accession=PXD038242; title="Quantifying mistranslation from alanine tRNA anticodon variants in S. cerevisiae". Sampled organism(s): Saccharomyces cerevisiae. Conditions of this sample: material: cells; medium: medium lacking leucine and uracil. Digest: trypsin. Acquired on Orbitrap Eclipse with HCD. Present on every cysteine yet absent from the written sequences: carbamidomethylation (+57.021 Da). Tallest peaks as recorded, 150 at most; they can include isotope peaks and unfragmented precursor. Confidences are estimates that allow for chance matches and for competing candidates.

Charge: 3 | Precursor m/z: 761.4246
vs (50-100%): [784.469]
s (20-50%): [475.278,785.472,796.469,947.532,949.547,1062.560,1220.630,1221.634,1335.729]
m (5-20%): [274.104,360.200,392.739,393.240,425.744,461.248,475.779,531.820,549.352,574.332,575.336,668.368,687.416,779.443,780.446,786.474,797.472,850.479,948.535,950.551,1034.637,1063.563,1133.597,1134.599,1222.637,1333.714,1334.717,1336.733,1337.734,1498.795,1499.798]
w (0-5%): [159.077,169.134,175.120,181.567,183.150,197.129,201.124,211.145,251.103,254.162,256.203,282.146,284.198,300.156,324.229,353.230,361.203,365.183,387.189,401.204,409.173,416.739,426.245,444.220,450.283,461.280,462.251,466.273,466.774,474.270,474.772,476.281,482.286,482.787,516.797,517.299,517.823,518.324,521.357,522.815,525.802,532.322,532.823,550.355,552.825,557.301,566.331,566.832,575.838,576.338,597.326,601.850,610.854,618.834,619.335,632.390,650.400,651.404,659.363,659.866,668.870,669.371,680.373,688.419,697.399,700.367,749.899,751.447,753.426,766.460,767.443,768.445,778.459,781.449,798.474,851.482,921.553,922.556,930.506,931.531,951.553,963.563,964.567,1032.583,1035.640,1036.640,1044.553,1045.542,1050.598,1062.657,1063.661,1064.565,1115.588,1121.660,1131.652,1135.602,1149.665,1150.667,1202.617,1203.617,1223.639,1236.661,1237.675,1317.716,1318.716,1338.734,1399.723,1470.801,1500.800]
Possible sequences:
  VPRPVTEK[+42.0106]LSADYPLLTGQR - very high, 99%
Modifications: acetylation on K8
Monoisotopic mass: 2281.2430 Da
Bond coverage: 17 of 19
Protein: V-type proton ATPase catalytic subunit A (VMA1, P17255)
Precursor neutral mass: 2281.252 Da
Residues the ladder does not order: V1-P2, G18-Q19
Assignments: 159.077 internal-SA, 169.134 a2, 175.120 y1, 183.150 internal-PL-CO, 197.129 b2, 201.124 internal-VT, 211.145 internal-PL, 254.162 internal-PR, 256.203 internal-K[+42.0106]L-CO, 274.104 internal-SAD, 282.146 internal-EK[+42.0106]-H2O, 284.198 internal-K[+42.0106]L, 300.156 internal-EK[+42.0106], 324.229 internal-PLL, 353.230 b3, 360.200 y3, 361.203 y3 iso1, 387.189 internal-LSAD, 392.739 y7 2+, 393.240 y7 2+ iso1, 401.204 internal-TEK[+42.0106], 444.220 y4-NH3, 450.283 b4, 461.248 y4, 462.251 y4 iso1, 466.273 b8-H2O 2+, 466.774 b8-H2O 2+ iso1, 474.270 y8 2+, 474.772 y8 2+ iso1, 475.278 b8 2+, 475.779 b8 2+ iso1, 476.281 b8 2+ iso2, 521.357 a5, 522.815 b9-H2O 2+, 531.820 b9 2+, 532.322 b9 2+ iso1, 532.823 b9 2+ iso2, 549.352 b5, 550.355 b5 iso1, 557.301 y5-NH3, 566.331 b10-H2O 2+, 566.832 b10-H2O 2+ iso1, 574.332 y5, 575.336 y5 iso1, 576.338 y5 iso2, 597.326 internal-PVTEK[+42.0106], 601.850 b11-H2O 2+, 610.854 b11 2+, 632.390 b6-H2O, 650.400 b6, 651.404 b6 iso1, 659.363 b12-H2O 2+, 659.866 b12-H2O 2+ iso1, 668.368 b12 2+, 668.870 b12 2+ iso1, 669.371 b12 2+ iso2, 680.373 internal-PRPVTE, 687.416 y6, 688.419 y6 iso1, 749.899 b13 2+, 751.447 a7, 766.460 y7-H2O, 767.443 y7-NH3, 768.445 y7-NH3 iso1, 779.443 b7, 780.446 b7 iso1, 781.449 b7 iso2, 784.469 y7, 785.472 y7 iso1, 786.474 y7 iso2, 921.553 a8, 922.556 a8 iso1, 930.506 y8-NH3, 931.531 b8-H2O, 947.532 y8, 948.535 y8 iso1, 949.547 b8, 950.551 b8 iso1, 951.553 b8 iso2, 1044.553 y9-H2O, 1045.542 y9-NH3, 1062.560 y9, 1063.563 y9 iso1, 1064.565 y9 iso2, 1115.588 y10-H2O, 1131.652 b10-H2O, 1133.597 y10, 1134.599 y10 iso1, 1135.602 y10 iso2, 1149.665 b10, 1150.667 b10 iso1, 1202.617 y11-H2O, 1203.617 y11-H2O iso1, 1220.630 y11, 1221.634 y11 iso1, 1222.637 y11 iso2, 1223.639 y11 iso3, 1317.716 b12-H2O, 1318.716 b12-H2O iso1, 1333.714 y12, 1334.717 y12 iso1, 1335.729 b12, 1336.733 b12 iso1, 1337.734 b12 iso2, 1338.734 b12 iso3, 1470.801 a13, 1498.795 b13, 1499.798 b13 iso1, 1500.800 b13 iso2